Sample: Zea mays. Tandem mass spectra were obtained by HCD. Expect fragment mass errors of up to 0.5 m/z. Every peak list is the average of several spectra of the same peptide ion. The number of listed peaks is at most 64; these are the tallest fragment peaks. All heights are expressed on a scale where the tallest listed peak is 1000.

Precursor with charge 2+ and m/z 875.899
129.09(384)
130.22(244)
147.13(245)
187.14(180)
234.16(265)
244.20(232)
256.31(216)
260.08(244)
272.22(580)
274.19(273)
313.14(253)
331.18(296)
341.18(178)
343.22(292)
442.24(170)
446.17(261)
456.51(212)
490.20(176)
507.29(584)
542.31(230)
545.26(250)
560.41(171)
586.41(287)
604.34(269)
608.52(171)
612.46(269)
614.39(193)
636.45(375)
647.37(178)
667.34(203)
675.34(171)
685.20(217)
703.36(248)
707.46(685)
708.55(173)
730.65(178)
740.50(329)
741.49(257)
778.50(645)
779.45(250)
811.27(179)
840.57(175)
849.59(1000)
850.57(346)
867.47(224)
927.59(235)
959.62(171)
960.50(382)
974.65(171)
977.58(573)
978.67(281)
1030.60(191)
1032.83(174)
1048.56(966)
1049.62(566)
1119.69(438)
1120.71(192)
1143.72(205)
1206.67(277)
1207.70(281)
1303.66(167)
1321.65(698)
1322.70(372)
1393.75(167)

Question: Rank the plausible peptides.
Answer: VGDSADSAAQAAAEC[+57.0215]LSK
ID confidence: firm

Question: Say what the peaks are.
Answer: [(129.09, "a2 or y1-H2O"), (147.13, "y1"), (234.16, "y2"), (244.20, "a3"), (272.22, "b3"), (331.18, "a4"), (341.18, "b4-H2O"), (507.29, "y4"), (545.26, "b6"), (560.41, "y11++"), (604.34, "a7"), (614.39, "b7-H2O"), (636.45, "y5"), (675.34, "a8"), (703.36, "b8"), (707.46, "y6"), (708.55, "y6 iso1"), (740.50, "y15++"), (778.50, "y7"), (779.45, "y7 iso1"), (849.59, "y8"), (850.57, "y8 iso1"), (960.50, "y9-NH3"), (977.58, "y9"), (978.67, "y9 iso1"), (1030.60, "y10-H2O"), (1048.56, "y10"), (1049.62, "y10 iso1"), (1119.69, "y11"), (1120.71, "y11 iso1"), (1206.67, "y12"), (1303.66, "y13-H2O"), (1321.65, "y13"), (1322.70, "y13 iso1")]

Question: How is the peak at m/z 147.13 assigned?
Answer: Assignment for m/z 147.13: y1, i.e. the last residue (K), charge 1+.

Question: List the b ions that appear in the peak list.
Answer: b3, b6 and b8.